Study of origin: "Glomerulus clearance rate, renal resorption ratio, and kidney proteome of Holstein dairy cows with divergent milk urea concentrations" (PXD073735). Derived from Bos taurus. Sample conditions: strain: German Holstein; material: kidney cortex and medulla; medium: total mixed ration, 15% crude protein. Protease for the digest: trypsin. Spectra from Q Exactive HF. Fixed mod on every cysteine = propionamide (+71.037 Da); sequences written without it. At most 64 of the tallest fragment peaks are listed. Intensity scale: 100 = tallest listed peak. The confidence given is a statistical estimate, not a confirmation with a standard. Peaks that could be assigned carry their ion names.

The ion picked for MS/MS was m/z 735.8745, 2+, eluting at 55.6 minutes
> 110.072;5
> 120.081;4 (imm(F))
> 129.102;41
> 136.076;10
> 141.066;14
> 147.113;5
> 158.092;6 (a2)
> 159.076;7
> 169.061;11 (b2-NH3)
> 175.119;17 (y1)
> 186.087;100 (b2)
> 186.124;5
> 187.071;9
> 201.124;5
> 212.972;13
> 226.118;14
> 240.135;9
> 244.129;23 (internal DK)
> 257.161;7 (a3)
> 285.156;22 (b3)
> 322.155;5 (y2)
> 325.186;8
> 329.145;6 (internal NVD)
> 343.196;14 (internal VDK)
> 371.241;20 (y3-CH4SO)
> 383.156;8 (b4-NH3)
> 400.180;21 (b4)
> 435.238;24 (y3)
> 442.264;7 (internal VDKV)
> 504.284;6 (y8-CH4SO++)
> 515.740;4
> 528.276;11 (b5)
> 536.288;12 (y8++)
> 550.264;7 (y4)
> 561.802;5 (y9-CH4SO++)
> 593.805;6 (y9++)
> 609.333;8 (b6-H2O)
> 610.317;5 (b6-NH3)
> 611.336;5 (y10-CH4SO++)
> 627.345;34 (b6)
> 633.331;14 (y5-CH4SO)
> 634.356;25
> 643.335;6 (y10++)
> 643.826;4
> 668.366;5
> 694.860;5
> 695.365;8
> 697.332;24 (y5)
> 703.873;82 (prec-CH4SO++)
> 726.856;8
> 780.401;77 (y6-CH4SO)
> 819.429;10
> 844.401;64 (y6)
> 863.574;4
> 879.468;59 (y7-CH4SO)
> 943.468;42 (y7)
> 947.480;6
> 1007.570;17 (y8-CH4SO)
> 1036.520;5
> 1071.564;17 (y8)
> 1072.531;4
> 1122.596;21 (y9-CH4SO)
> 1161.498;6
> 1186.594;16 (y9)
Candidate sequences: {"ANVDKVFFDLM[Oxidation]R": 0.99}
Modified residues: oxidation on M11
Error: +0.5 ppm
Cleavages seen: 10 of 11
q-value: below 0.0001
Precursor neutral mass: 1469.734 Da